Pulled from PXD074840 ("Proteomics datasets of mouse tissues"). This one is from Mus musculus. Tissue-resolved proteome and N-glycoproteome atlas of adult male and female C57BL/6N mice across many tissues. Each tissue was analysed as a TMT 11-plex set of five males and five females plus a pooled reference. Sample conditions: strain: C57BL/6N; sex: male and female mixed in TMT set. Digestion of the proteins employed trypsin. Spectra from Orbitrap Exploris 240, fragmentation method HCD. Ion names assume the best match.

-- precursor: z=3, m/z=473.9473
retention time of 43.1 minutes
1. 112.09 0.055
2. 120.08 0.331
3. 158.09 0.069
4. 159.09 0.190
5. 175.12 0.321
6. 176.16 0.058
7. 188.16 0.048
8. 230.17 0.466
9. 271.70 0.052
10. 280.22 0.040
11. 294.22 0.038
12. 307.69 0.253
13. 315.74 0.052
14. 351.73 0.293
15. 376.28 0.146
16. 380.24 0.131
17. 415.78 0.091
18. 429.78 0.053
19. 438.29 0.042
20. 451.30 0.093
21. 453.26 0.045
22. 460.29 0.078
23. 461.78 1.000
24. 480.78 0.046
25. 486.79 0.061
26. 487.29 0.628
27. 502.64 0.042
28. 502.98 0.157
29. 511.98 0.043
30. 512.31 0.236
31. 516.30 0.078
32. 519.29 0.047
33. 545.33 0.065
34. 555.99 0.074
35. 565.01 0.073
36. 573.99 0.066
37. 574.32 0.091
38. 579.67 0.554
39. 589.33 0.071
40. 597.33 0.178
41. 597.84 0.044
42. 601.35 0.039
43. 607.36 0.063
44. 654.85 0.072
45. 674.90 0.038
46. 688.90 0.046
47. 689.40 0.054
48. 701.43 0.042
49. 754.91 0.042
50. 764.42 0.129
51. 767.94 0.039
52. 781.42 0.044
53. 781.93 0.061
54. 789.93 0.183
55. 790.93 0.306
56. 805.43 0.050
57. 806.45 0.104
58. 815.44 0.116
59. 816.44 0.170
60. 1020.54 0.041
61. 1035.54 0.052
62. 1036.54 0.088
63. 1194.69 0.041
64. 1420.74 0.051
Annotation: R-NH3 immonium 112.09 | F immonium 120.08 | y1-NH3 158.09 | y1 175.12 | whole tag 230.17 | b3^2+ 307.69 | y4 460.29 | b6^2+ 480.78 | b7^2+ 516.30 | y5 607.36 | y7 806.45
Best match: [+229.1629]-RIDQAFALTR (confidence 99%)
Elemental formula: C60[13C]4H107N18[15N]O17
Mass error: +0.3 ppm
Share of listed intensity explained: 22%
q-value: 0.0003
Protein's organism: Mus musculus